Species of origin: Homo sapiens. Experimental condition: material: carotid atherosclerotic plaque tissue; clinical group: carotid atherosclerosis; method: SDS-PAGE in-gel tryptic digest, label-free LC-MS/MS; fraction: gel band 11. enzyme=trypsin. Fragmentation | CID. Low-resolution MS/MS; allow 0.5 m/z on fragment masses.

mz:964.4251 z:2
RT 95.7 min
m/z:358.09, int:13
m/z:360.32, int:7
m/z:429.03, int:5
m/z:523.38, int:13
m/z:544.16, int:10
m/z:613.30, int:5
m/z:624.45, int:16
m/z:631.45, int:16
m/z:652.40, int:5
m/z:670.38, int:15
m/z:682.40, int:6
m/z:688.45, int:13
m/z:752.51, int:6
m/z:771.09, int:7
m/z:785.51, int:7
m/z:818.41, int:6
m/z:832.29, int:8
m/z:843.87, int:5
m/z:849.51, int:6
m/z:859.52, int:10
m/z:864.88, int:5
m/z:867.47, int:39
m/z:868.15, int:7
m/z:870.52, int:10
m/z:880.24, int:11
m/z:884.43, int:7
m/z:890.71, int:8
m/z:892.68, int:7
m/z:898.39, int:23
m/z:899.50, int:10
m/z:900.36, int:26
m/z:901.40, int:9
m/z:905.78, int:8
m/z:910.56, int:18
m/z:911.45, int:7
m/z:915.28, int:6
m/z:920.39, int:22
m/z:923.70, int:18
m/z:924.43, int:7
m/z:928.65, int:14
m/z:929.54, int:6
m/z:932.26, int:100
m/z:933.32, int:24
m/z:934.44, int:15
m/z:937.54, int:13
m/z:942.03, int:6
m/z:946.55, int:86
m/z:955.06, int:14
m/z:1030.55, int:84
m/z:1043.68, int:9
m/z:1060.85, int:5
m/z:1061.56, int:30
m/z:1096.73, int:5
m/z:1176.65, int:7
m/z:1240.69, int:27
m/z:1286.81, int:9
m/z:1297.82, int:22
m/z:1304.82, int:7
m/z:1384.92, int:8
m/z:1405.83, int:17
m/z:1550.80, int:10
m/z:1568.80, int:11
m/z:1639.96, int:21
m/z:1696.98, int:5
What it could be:
- [-17.0265]-QVM[+15.9949]ADSGPIYDQTYAGGR | 99%
Explained intensity: 50%
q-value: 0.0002
Taxon: Homo sapiens
Observed mass: 1926.836 Da
Stretches of unproven order: Q1-V2, A4-D5, G17-R18
Interpreted peaks:
m/z 358.09: b3
m/z 360.32: y4
m/z 523.38: y5
m/z 544.16: b5
m/z 613.30: b6-H2O
m/z 624.45: y6
m/z 631.45: b6
m/z 670.38: b7-H2O
m/z 688.45: b7
m/z 752.51: y7
m/z 785.51: b8
m/z 849.51: y8-H2O
m/z 859.52: y16++
m/z 867.47: y8
m/z 870.52: a9
m/z 898.39: b9
m/z 899.50: b9 isotope
m/z 1030.55: y9
m/z 1043.68: b10-H2O
m/z 1061.56: b10
m/z 1176.65: b11
m/z 1240.69: y11
m/z 1286.81: b12-H2O
m/z 1297.82: y12
m/z 1304.82: b12
m/z 1384.92: y13
m/z 1405.83: b13
m/z 1550.80: b14-H2O
m/z 1568.80: b14
m/z 1639.96: b15
m/z 1696.98: b16